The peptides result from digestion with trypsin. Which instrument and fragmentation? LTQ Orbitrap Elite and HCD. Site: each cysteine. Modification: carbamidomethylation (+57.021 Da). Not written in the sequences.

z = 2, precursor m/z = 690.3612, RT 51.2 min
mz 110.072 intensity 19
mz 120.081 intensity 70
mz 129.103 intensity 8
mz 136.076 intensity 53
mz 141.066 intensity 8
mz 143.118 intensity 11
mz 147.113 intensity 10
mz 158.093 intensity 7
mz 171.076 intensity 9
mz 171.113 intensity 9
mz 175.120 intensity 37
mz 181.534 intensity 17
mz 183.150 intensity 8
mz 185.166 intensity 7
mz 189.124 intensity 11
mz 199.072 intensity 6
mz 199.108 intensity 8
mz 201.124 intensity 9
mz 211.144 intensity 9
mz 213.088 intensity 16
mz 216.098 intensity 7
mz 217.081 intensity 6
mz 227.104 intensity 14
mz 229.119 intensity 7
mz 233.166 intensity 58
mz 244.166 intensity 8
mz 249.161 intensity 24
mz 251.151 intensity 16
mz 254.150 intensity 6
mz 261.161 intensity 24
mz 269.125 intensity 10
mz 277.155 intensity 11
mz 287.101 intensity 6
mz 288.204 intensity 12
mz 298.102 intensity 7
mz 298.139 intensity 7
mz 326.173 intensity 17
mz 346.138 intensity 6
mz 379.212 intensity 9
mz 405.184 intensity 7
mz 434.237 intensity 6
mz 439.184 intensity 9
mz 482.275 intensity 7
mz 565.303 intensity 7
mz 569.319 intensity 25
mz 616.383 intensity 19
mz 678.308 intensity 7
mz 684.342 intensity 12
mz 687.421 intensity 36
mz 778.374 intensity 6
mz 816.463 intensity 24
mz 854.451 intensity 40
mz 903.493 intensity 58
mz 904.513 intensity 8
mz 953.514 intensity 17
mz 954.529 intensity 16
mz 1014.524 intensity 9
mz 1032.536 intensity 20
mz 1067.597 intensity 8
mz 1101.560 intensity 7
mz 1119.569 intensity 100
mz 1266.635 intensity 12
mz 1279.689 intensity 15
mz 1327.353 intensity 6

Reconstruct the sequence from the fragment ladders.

From precursor m/z 690.3612 and charge 2+, the neutral mass comes to 1378.708 Da.

Stepping through the y ions from the C-terminus, beginning from water plus a proton (19.018):
y1 175.120: +156.102 = R
y2 288.204: +113.084 = L/I
y 616.383: +328.179 = an unassigned stretch
y 687.421: +71.038 = A
y 816.463: +129.042 = E
y 903.493: +87.030 = S
y 1032.536: +129.043 = E
y 1119.569: +87.033 = S
y 1266.635: +147.066 = F
From the end of the y ladder to the whole peptide (MH+): 113.08 = L/I

Putting the steps together: LFSESEA(328.179 Da)LR. This is not a full sequence. I and L are not distinguished.

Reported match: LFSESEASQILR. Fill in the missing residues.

328.179 Da is SQI, whose residues add up to 328.175.
The whole peptide comes to 1378.709 Da, against 1378.708 measured.

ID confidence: almost certain, 99%
Peak identities:
m/z 175.120: y_1
m/z 288.204: y_2
m/z 616.383: y_5
m/z 687.421: y_6
m/z 816.463: y_7
m/z 903.493: y_8
m/z 1032.536: y_9
m/z 1119.569: y_10
m/z 1266.635: y_11
m/z 261.161: b_2
m/z 158.093: y_1-17
m/z 1014.524: y_9-18
m/z 1101.560: y_10-18
m/z 233.166: a_2
m/z 199.072: internal SE-18
m/z 216.098: internal SQ
m/z 217.081: internal SE
m/z 120.081: imm. F